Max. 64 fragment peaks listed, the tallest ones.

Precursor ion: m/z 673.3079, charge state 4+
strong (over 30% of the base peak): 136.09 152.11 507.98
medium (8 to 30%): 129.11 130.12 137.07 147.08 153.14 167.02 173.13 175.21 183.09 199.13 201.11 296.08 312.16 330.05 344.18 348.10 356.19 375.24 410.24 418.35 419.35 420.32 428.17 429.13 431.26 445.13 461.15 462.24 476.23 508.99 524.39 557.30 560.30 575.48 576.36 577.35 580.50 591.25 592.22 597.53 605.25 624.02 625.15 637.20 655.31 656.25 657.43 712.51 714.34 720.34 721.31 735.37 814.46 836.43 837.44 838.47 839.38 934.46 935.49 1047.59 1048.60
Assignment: EALS(+79.97)PEEVQSVQEHLGYHSDSLR - probable
Monoisotopic mass: 2689.2021 Da | Error: +0.1 ppm | Share of listed intensity explained: 33% | Cleavages seen: 9 of 22 | Taxon: Mus musculus | Measured neutral mass: 2689.202 Da | Order not shown by the fragments: E1-A2, L3-E7, V8-Q9, S10-H14, G16-Y17, S19-D20, S21-L22
Marked peaks:
y1: 175.21
y3: 375.24
y5: 577.35
y6: 714.34
y8: 934.46
y9: 1047.59
y9^2: 524.39
y14^2: 814.46
b2: 201.11
b7: 836.43
b2-H2O: 183.09
b8-H3PO4: 837.44
a2: 173.13
b5-H2O or y5-NH3: 560.30
imm. Y: 136.09

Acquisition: This one is from Mus musculus. Acquired on Orbitrap Fusion Lumos. Fragments were measured at unit resolution, so match them within 0.5 m/z.